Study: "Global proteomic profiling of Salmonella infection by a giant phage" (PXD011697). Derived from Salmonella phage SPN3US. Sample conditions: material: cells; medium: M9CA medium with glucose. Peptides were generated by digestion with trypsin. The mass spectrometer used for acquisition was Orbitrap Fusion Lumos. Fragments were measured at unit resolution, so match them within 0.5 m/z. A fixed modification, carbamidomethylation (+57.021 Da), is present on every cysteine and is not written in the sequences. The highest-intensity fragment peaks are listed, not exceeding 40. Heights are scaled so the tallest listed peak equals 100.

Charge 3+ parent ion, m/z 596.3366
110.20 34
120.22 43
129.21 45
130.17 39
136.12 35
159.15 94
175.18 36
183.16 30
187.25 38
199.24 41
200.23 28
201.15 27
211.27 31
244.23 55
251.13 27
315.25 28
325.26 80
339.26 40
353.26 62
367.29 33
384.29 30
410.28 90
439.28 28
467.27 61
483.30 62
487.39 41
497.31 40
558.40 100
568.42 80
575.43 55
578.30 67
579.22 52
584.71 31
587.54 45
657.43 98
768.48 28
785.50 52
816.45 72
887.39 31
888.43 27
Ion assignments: 175.18 y_1 +R, 487.39 y_4 +QLA, 244.23 y_4^2, 558.40 y_5 +A, 657.43 y_6 +V, 785.50 y_7 +Q, 575.43 b_5, 816.45 b_8 +LGA, 768.48 y_7-17, 120.22 Imm-F, 159.15 Imm-W
Best match: KIFADLGAWQVAQLAR, fairly high
Modified residues: none | Molecular formula: C83H131N23O21 | Theoretical neutral mass: 1785.9890 Da | Precursor mass error: -0.6 ppm | Cleavages seen: 7 of 15 | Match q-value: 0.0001 | Precursor neutral mass: 1785.988 Da | Order not shown by the fragments: K1-D5, L6-A8, Q13-A15